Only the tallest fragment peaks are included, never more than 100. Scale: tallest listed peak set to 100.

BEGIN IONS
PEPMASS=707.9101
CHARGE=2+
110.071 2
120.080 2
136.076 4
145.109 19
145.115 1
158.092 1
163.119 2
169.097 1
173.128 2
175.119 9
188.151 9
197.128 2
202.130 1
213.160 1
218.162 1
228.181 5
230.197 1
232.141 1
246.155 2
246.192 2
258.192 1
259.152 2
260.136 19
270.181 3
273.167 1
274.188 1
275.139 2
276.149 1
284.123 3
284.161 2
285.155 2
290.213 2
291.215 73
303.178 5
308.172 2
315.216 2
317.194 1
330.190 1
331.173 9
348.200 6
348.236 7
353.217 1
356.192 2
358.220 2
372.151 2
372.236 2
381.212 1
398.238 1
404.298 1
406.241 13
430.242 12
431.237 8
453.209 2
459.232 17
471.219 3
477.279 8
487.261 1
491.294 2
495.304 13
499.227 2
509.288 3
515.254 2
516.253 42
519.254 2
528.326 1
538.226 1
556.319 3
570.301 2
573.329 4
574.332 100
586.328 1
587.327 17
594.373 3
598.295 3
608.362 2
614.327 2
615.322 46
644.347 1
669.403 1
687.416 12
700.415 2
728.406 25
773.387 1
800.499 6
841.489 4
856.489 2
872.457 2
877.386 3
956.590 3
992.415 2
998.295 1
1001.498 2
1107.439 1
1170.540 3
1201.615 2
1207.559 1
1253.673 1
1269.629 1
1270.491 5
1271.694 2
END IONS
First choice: (itraq4)-DAQGVLIPADK(itraq4)
Probability correct: 99%
Could also be: none found
Modifications: an iTRAQ 4-plex tag on the N-terminus and an iTRAQ 4-plex tag on K11
Precursor error: -1.0 ppm
Intensity explained: 72%
Bonds covered: 10 of 10
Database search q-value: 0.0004
Precursor neutral mass: 1413.806 Da
Stretches of unproven order: none
Peak identities: y1 at 291.215, y2 at 406.241, y3 at 477.279, y4 at 574.332, y5 at 687.416, y6 at 800.499, y8 at 956.590, b1 at 260.136, b2 at 331.173, b3 at 459.232, b4 at 516.253, b5 at 615.322, b6 at 728.406, b7 at 841.489, y1-NH3 at 274.188, y4-H2O at 556.319, y5-H2O at 669.403, b4-NH3 at 499.227, b5-NH3 at 598.295, a1 at 232.141, a2 at 303.178, a3 at 431.237, a5 at 587.327, a6 at 700.415, int. PA at 169.097, int. VL at 213.160, int. GVL at 270.181, int. PAD at 284.123, int. QGV at 285.155, int. AQGV at 356.192, int. QGVL at 398.238, cleaved tag at 145.109

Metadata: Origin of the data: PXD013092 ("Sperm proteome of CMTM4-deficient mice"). The sample is from Mus musculus. The sample: material: sperm; itraq mix: Cmtm4 knockout and wild type. Digestion enzyme: trypsin. The instrument was Q Exactive.